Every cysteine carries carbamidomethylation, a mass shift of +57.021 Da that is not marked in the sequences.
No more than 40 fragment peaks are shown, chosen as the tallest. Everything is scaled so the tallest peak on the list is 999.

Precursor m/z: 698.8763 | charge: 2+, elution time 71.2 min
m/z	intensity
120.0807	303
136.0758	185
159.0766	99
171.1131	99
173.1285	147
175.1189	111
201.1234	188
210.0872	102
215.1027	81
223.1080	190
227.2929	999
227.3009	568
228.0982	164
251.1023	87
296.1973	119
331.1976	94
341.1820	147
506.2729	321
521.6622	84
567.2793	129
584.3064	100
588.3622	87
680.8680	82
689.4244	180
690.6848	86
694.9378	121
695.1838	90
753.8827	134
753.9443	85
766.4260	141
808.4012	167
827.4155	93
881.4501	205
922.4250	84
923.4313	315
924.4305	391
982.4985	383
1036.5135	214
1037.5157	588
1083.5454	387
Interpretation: LSITTDFIPSFR
Posterior probability: 99%
From protein: Complement C3 (C3, P01024); Peptide ends: one end was not made by the enzyme; Order not fixed by the main ion series: L1-S2, F7-I8, P9-F11
Annotated peaks:
* 175.1189 = y1
* 506.2729 = y4
* 766.4260 = y6
* 881.4501 = y7
* 982.4985 = y8
* 1083.5454 = y9
* 201.1234 = b2
* 296.1973 = b3-18
* 173.1285 = a2
* 120.0807 = imm(F)

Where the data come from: Sample origin: Homo sapiens. The digestion used trypsin. Data were collected with HCD fragmentation on Orbitrap Exploris 480.